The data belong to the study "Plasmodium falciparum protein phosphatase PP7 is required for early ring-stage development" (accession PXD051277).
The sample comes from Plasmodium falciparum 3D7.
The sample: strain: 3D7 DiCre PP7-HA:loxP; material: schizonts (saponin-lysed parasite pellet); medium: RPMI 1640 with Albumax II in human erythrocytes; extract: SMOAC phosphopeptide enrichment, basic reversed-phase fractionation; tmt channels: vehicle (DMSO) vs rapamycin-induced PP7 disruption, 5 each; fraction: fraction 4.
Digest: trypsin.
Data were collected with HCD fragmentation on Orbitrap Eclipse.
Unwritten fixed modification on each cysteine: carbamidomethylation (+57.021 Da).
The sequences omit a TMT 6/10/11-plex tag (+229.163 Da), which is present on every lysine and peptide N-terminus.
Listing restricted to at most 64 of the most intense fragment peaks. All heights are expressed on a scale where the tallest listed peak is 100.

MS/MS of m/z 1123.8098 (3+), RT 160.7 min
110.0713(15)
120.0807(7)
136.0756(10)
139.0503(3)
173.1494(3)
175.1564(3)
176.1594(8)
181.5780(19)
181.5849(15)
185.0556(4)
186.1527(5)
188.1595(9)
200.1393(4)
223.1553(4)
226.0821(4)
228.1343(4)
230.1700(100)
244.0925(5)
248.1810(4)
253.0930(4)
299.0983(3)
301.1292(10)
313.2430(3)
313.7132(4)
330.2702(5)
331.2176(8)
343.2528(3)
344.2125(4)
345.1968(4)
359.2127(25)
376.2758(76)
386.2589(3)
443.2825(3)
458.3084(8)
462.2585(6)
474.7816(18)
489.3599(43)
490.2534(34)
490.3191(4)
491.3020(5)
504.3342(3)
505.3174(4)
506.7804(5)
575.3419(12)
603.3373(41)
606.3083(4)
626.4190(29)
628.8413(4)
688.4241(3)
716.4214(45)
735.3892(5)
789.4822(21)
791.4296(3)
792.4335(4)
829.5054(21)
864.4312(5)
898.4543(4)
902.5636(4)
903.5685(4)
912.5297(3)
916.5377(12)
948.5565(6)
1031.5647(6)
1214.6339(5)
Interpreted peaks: 376.2758 y1+; 489.3599 y2+; 626.4190 y3+; 313.7132 y3++; 789.4822 y4+; 902.5636 y5+; 359.2127 b1+; 490.2534 b2+; 603.3373 b3+; 716.4214 b4+; 829.5054 b5+; 916.5377 b6+; 1031.5647 b7+; 1214.6339 b9-H3PO4+; 331.2176 a1+; 462.2585 a2+; 575.3419 a3+; 688.4241 a4+; 200.1393 NI-CO internal; 226.0821 EN-H2O internal; 228.1343 NI internal; 244.0925 EN internal; 301.1292 YH internal; 110.0713 immonium H; 136.0756 immonium Y; 230.1700 cleaved tag; 903.5685 y5+ isotope
Assignment: EMLLLSDS[Phospho]NS[Phospho]S[Phospho]STCDDENIYHLK
How sure: long shot, 20%
Lower-ranked matches: EMLLLSDS[Phospho]NSS[Phospho]S[Phospho]TCDDENIYHLK - long shot, 20%; EMLLLSDS[Phospho]NS[Phospho]SS[Phospho]TCDDENIYHLK - long shot, 15%; EMLLLSDS[Phospho]NSS[Phospho]ST[Phospho]CDDENIYHLK - long shot, 10%
The fragments leave the site open.